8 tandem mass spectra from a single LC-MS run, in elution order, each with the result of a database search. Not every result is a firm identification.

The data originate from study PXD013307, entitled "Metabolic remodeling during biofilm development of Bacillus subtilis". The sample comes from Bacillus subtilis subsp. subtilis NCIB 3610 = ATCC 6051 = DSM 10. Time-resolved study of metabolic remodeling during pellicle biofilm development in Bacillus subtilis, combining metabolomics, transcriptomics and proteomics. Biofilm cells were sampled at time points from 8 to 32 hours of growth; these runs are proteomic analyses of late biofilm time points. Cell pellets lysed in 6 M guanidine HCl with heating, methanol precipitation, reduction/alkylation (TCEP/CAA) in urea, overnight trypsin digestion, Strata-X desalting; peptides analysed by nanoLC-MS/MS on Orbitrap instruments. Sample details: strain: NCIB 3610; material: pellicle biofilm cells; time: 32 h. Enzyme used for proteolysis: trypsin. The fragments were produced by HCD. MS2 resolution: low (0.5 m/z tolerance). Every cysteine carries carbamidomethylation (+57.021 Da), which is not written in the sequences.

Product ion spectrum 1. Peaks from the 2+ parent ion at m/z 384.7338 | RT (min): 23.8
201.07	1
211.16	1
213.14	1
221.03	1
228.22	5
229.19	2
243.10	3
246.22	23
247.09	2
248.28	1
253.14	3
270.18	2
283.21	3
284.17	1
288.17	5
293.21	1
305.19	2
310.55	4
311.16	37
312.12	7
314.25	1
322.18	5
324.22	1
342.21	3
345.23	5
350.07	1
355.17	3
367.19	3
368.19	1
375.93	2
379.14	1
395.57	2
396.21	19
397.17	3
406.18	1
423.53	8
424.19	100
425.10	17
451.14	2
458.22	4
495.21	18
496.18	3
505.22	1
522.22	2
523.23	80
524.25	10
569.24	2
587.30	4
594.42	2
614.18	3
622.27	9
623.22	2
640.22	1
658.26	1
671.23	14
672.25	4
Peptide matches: no peptide assigned
Observed mass: 767.453 Da

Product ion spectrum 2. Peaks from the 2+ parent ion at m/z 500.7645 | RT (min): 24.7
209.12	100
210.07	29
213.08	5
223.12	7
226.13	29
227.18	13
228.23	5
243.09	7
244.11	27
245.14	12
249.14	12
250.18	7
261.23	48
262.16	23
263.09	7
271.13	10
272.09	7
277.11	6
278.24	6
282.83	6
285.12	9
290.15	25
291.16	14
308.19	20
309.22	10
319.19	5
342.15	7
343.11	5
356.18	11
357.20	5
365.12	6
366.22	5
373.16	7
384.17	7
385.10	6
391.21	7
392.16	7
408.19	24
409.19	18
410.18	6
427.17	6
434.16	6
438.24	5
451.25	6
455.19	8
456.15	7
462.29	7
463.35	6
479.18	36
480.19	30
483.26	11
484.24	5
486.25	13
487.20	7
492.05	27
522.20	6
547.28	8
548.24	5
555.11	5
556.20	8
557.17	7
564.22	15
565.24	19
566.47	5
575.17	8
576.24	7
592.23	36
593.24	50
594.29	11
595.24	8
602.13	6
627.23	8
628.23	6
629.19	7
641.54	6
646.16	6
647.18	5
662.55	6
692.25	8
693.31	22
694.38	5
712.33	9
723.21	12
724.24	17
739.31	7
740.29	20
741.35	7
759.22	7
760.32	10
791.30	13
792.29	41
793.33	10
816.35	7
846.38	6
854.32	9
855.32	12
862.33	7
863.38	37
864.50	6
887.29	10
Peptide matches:
1) HAVGN[Deamidated]IFNK | 65%
2) HAVGNIFN[Deamidated]K | 25%
Observed mass: 999.514 Da
Peak labels for the leading candidate: 209.12: b2 | 243.09: y2-H2O | 244.11: y2-NH3 | 261.23: y2 or y4++ | 290.15: b3-H2O | 308.19: b3 | 365.12: b4 | 408.19: y3 | 565.24: a6 | 575.17: b6-H2O | 593.24: b6 | 594.29: b6 M+1 | 693.31: y6 | 694.38: y6 M+1 | 712.33: a7 | 723.21: b7-NH3 | 740.29: b7 | 741.35: b7 M+1 | 792.29: y7 | 793.33: y7 M+1 | 846.38: y8-NH3 | 854.32: b8 | 863.38: y8 | 864.50: y8 M+1

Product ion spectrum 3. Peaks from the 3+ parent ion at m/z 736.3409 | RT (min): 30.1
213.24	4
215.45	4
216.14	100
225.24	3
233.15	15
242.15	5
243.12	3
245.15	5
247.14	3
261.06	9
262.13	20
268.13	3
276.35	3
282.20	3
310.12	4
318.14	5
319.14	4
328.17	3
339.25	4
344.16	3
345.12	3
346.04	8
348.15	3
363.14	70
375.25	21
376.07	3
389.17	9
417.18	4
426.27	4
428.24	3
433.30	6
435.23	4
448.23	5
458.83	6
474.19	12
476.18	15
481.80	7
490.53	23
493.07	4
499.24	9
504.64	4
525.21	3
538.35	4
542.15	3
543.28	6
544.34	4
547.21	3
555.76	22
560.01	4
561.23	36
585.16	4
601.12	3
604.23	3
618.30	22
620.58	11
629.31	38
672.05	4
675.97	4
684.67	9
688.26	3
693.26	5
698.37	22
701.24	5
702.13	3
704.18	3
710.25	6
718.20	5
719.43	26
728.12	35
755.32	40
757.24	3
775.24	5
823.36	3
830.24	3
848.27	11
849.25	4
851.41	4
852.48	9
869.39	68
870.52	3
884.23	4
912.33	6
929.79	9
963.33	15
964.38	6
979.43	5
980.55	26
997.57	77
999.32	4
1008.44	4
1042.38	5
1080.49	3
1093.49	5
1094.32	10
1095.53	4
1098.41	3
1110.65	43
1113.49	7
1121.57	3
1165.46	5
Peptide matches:
1) SKPDPYSPGLAMDETGQNSGR | 99%
Modified residues: none | Bond coverage: 12 of 20 | Observed mass: 2206.001 Da | Termini: one end was not made by the enzyme
Peak labels: 216.14: b2 | 428.24: b4 | 525.21: b5 | 543.28: y5-H2O | 561.23: y5 | 618.30: y6 | 688.26: b6 | 719.43: y7 | 775.24: b7 | 848.27: y8 | 849.25: y8 M+1 | 912.33: b9-NH3 | 963.33: y9 | 964.38: y9 M+1 | 1094.32: y10 | 1113.49: b11 | 1165.46: y11

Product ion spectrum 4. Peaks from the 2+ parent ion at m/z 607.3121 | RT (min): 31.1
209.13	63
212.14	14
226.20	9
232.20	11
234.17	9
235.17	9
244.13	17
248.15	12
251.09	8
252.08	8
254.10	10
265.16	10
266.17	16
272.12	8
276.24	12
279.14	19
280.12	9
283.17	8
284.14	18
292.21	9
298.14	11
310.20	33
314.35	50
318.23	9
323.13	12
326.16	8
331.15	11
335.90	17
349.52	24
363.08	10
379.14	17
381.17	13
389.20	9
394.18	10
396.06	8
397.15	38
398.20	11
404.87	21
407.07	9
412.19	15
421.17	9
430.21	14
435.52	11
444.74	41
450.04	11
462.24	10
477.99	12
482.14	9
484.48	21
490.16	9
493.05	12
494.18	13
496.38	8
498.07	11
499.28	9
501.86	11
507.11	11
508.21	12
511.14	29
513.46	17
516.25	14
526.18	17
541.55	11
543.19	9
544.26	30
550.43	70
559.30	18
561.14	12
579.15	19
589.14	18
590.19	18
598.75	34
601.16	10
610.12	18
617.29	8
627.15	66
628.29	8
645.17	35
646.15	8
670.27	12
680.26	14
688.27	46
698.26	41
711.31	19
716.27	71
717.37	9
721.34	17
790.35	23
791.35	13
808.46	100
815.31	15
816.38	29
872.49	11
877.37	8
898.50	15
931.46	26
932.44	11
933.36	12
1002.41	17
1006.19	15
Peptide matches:
1) NPADKEEVVGR | 99%
Modified residues: none | Bond coverage: 9 of 10 | Observed mass: 1212.610 Da | Termini: one end was not made by the enzyme
Peak labels: 212.14: b2 | 232.20: y2 | 265.16: b3-H2O | 283.17: b3 | 331.15: y3 | 381.17: b4-NH3 | 412.19: y4-H2O | 430.21: y4 | 508.21: b5-H2O | 526.18: b5 | 550.43: y10++ | 559.30: y5 | 688.27: y6 | 816.38: y7 | 931.46: y8 | 932.44: y8 M+1 | 1002.41: y9

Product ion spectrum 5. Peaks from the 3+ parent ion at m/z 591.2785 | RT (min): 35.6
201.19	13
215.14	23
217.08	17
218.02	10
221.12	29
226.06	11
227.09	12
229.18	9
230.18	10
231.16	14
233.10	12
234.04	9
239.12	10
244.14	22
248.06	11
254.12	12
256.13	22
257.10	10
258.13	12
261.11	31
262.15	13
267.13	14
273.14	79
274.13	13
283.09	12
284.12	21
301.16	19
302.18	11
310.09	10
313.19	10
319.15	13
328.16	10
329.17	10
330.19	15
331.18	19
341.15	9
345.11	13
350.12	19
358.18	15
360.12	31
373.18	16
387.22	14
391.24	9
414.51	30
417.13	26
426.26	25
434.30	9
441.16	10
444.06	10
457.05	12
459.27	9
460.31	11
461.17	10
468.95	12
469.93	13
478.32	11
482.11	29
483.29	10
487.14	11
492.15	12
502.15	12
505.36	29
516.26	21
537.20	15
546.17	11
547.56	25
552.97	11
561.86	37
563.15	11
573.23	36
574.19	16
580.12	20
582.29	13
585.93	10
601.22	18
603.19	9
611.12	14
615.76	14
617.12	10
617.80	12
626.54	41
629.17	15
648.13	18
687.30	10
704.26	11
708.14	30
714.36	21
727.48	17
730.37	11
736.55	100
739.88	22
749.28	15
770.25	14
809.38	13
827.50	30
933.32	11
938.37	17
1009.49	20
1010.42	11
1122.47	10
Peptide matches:
1) NWGYELAEK[Butyryl]EYGDK | 65%
Observed mass: 1770.814 Da
Peak labels: 261.11: b4++ | 273.14: a2 | 283.09: b2-H2O | 301.16: b2 | 319.15: y3 | 330.19: a3 | 358.18: b3 | 469.93: y7++ | 482.11: y4 or b8++ | 505.36: y8++ | 561.86: y9++ | 611.12: y5 | 626.54: y10++ | 708.14: y11++ | 727.48: b11++ or y12-H2O++ | 736.55: y12++ | 809.38: y6 | 938.37: y7 | 1009.49: y8 | 1010.42: y8 M+1 | 1122.47: y9

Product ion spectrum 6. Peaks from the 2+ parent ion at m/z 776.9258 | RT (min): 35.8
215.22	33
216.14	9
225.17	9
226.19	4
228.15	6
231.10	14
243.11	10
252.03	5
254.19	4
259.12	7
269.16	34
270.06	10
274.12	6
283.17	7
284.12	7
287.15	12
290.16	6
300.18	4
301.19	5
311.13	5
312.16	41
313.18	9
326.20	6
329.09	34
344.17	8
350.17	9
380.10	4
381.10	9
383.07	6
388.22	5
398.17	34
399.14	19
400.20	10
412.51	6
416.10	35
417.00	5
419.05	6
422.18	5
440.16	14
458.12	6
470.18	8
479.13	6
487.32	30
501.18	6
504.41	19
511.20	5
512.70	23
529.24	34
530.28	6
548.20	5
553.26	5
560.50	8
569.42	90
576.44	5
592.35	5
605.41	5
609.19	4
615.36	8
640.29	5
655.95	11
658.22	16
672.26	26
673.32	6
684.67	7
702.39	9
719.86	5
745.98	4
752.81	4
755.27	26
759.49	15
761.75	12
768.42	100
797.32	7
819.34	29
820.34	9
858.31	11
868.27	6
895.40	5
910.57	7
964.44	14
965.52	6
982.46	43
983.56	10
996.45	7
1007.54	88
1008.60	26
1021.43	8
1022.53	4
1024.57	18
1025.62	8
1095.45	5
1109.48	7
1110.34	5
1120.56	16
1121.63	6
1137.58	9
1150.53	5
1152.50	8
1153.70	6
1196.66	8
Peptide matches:
1) NATELPLREISPGR | 99%
Modified residues: none | Bond coverage: 5 of 13 | Observed mass: 1551.837 Da | Termini: one end was not made by the enzyme
Peak labels: 259.12: a3 | 287.15: b3 | 311.13: y3-H2O | 329.09: y3 | 388.22: a4 | 398.17: b4-H2O or y4-H2O | 416.10: b4 or y4 | 501.18: a5 | 512.70: y9++ or b9++ | 529.24: y5 or b5 | 569.42: y10++ or b10++ | 609.19: b6-NH3 | 640.29: y6-H2O | 658.22: y6 | 719.86: y13++ | 797.32: y7-NH3 | 895.40: b8 | 996.45: a9 | 1007.54: y9-NH3 or b9-NH3 | 1024.57: y9 | 1025.62: y9 M+1 | 1120.56: b10-NH3 or y10-NH3 | 1137.58: y10 or b10

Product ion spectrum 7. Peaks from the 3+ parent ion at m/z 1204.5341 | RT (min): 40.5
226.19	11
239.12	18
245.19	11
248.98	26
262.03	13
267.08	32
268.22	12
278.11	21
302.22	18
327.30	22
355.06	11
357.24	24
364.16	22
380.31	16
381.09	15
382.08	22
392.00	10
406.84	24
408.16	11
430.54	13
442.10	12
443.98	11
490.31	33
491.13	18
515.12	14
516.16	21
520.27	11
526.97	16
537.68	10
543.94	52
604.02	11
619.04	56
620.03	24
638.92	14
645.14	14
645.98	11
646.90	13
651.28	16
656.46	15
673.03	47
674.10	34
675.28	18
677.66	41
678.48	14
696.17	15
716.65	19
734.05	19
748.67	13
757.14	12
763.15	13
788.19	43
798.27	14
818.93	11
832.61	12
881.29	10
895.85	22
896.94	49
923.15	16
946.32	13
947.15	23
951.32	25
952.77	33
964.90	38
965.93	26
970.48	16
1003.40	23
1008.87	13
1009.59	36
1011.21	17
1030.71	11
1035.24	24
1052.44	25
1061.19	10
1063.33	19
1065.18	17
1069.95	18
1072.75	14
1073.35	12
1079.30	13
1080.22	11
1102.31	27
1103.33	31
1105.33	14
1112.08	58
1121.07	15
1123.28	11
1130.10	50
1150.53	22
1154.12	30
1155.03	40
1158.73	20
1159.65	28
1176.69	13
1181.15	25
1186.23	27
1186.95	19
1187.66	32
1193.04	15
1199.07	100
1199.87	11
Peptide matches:
1) YNEHEDYTSVDIQLIHEDDSKDTEDEALMR as its M+1 isotope | 70%
2) YNEHEDYTSVDIQ[Deamidated]LIHEDDSKDTEDEALMR | 25%
Observed mass: 3610.580 Da (M+1 peak)
Peak labels for the leading candidate: 278.11: b2 | 490.31: y4 | 543.94: b4 | 619.04: y5 | 620.03: y5 M+1 | 673.03: b5 or y17+++ | 677.66: b11++ | 788.19: b6 | 895.85: y15++ | 951.32: b7 | 952.77: y16++ | 1008.87: y17++ | 1052.44: b8 | 1079.30: y9 | 1112.08: y28+++ | 1186.95: y20++

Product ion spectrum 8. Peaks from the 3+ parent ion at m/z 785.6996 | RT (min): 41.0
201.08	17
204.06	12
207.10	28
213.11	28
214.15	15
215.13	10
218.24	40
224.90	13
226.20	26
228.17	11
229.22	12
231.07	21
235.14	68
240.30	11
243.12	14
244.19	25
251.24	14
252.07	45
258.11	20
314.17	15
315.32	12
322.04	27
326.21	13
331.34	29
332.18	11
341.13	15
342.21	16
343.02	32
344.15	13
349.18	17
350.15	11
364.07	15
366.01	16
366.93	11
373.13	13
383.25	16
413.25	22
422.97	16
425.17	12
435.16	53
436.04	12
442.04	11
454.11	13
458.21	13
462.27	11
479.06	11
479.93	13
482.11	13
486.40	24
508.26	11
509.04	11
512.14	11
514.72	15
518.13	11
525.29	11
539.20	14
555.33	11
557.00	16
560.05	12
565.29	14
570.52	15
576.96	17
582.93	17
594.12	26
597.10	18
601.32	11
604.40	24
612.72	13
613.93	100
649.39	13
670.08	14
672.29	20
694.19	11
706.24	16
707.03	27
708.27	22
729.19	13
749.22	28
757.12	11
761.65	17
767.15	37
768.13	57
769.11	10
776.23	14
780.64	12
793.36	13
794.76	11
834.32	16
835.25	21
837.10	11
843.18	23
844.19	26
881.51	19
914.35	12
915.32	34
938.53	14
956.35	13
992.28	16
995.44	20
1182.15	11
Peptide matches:
1) NHNIDLFFEDHHGNAMMIAK as its M+1 isotope | 99%
Modified residues: none | Bond coverage: 10 of 19 | Observed mass: 2354.077 Da (M+1 peak)
Peak labels: 218.24: y2 | 252.07: b2 | 331.34: y3 | 366.01: b3 | 462.27: y4 | 479.06: b4 | 555.33: y10++ | 594.12: b5 | 612.72: y11++ | 835.25: y8